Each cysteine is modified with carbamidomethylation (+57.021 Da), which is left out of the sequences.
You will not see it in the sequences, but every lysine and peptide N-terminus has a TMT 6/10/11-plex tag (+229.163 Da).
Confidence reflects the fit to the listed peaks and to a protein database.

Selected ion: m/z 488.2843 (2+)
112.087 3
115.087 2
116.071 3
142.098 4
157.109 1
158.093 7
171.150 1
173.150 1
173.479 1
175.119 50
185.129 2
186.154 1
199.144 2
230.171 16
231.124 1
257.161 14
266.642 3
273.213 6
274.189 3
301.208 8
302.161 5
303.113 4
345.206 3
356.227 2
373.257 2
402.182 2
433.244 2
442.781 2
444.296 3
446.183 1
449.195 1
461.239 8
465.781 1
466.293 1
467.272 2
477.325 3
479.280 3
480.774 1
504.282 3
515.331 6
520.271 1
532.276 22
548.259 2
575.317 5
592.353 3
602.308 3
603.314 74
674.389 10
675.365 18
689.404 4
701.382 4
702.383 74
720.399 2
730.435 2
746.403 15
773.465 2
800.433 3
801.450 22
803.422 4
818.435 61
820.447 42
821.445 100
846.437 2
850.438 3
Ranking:
1. ACAAVVR | 99%
PTMs: only the fixed ones
Elemental formula: C38[13C]4H75N12[15N]O11S
Calculated mass: 974.5534 Da
Error: +0.6 ppm
Share of listed intensity explained: 56%
Bond coverage: 6 of 6
From protein: Pherophorin domain-containing protein (CHLRE_02g077550v5, A8IA98)
Position in protein: 535-541
Species: Chlamydomonas reinhardtii
Residues whose order the peaks leave open: none
Peak identities:
112.087 3 imm R-NH3
115.087 2 unassigned
116.071 3 unassigned
142.098 4 unassigned
157.109 1 y1-H2O
158.093 7 y1-NH3
171.150 1 int(VV-CO)
173.150 1 unassigned
173.479 1 unassigned
175.119 50 y1
185.129 2 unassigned
186.154 1 unassigned
199.144 2 int(VV)
230.171 16 intact tag
231.124 1 unassigned
257.161 14 y2-NH3
266.642 3 unassigned
273.213 6 a1
274.189 3 y2
301.208 8 b1
302.161 5 unassigned
303.113 4 int(CAA)
345.206 3 unassigned
356.227 2 y3-NH3
373.257 2 y3
402.182 2 int(CAAV)
433.244 2 a2
442.781 2 unassigned
444.296 3 y4
446.183 1 unassigned
449.195 1 unassigned
461.239 8 b2
465.781 1 unassigned
466.293 1 unassigned
467.272 2 unassigned
477.325 3 unassigned
479.280 3 p-H2O 2+
480.774 1 unassigned
504.282 3 a3
515.331 6 y5
520.271 1 unassigned
532.276 22 b3
548.259 2 unassigned
575.317 5 a4
592.353 3 unassigned
602.308 3 unassigned
603.314 74 b4
674.389 10 a5
675.365 18 y6
689.404 4 unassigned
701.382 4 unassigned
702.383 74 b5
720.399 2 unassigned
730.435 2 unassigned
746.403 15 unassigned
773.465 2 unassigned
800.433 3 unassigned
801.450 22 b6
803.422 4 unassigned
818.435 61 unassigned
820.447 42 unassigned
821.445 100 unassigned
846.437 2 unassigned
850.438 3 unassigned

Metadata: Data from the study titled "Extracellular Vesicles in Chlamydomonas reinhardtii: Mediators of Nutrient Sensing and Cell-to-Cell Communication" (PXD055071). The origin of the sample is Chlamydomonas reinhardtii. The sample: material: extracellular vesicles from culture medium. Cleavage enzyme: trypsin. Fragment spectra were generated by HCD and measured on Orbitrap Fusion.